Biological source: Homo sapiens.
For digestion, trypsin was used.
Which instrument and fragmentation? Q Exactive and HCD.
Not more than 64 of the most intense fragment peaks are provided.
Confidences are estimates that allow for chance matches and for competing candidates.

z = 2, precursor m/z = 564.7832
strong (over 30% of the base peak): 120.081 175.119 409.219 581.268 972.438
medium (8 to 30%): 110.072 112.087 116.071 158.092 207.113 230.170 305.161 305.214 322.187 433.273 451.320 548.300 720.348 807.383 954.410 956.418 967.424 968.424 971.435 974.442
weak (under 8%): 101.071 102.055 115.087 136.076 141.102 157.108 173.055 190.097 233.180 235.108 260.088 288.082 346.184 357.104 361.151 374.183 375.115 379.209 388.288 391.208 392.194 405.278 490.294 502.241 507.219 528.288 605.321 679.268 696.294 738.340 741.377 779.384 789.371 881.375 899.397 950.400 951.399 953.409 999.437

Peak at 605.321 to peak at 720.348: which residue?
Spacing 115.027 -> aspartate (D), residue mass 115.027.

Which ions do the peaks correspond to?
Imm-Q at 101.071 | Imm-R-17 at 112.087 | Imm-F at 120.081 | y1-18 at 157.108 | y1-17 at 158.092 | internal DG at 173.055 | y1 at 175.119 | internal SF-28 at 207.113 | internal SF at 235.108 | internal GDS at 260.088 | internal DGD at 288.082 | y2-17 at 305.161 | tag ion at 305.214 | y2 at 322.187 | internal DGDS at 375.115 | y3-18 at 391.208 | y3-17 at 392.194 | a1 at 405.278 | y3 at 409.219 | b1 at 433.273 | y4-17 at 507.219 | b2 at 548.300 | y5 at 581.268 | b3 at 605.321 | y6-17 at 679.268 | y6 at 696.294 | b4 at 720.348 | a5 at 779.384 | b5-18 at 789.371 | b5 at 807.383

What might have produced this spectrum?
(+304.21)-QDGDSFR
Confidence: confident
Other possibilities: none close

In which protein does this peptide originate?
Cytoplasmic dynein 1 heavy chain 1 (DYNC1H1, Q14204), residues 684 to 690.

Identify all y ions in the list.
y1, y2, y3, y5 and y6.

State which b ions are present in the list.
b1, b2, b3, b4 and b5.